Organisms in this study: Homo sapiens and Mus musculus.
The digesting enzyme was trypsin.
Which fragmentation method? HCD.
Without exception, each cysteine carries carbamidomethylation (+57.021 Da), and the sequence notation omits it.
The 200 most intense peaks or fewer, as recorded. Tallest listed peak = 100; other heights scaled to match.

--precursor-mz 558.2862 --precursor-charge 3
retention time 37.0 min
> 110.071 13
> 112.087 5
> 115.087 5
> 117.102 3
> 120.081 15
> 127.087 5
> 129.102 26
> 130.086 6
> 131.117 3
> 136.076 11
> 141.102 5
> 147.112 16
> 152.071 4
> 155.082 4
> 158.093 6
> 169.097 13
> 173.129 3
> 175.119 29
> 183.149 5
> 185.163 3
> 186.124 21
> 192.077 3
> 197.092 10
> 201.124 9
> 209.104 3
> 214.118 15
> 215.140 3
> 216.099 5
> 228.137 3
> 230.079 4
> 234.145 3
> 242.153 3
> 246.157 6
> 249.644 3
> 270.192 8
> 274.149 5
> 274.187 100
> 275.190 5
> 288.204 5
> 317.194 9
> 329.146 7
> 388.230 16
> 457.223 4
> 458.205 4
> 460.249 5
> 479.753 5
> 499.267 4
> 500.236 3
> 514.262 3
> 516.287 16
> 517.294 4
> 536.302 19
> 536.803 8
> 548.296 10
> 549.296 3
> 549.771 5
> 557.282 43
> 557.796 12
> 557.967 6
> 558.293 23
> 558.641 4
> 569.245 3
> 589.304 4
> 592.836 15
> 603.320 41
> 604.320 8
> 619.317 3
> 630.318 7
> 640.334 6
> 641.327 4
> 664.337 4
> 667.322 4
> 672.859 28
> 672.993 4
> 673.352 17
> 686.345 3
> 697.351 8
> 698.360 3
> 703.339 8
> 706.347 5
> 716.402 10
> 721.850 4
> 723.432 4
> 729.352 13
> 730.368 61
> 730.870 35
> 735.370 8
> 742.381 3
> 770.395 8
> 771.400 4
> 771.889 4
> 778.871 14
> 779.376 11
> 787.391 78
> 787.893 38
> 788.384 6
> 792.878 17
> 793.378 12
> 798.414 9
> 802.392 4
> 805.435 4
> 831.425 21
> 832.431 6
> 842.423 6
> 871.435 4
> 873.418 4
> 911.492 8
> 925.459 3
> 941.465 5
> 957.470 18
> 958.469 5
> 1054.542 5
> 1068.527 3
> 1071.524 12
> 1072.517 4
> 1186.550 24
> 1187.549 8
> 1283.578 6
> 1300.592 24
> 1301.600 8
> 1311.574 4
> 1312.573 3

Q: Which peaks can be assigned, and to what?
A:
y1 +R: 175.119
y2 +V: 274.187
y4 +AD: 460.249
y5 +E: 589.304
y6 +N: 703.339
y7 +V: 802.392
y8++ +R: 479.753
y9++ +L: 536.302
y10++ +I: 592.836
y11++ +C: 672.859
y12++ +D: 730.368
y13++ +N: 787.391
b2 +VN: 214.118
b3 +D: 329.146
b7: 871.435
y1-NH3: 158.093
y8-NH3: 941.465
y9-NH3: 1054.542
y11-NH3++: 664.337
y12-NH3++: 721.850
y13-NH3++: 778.871
b2-NH3: 197.092
a2: 186.124
int ND: 230.079
int LR: 270.192
immonium R-NH3: 112.087
y2 isotope: 275.190
y9++ isotope: 536.803
y12++ isotope: 730.870
y13-NH3++ isotope: 779.376
y13++ isotope: 787.893

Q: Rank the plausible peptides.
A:
- VNDCILRVNEADVR	high

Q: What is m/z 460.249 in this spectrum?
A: What appears at m/z 460.249 is y4, namely the last 4 residues (ADVR), charge 1+.

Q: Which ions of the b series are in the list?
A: b2, b3 and b7.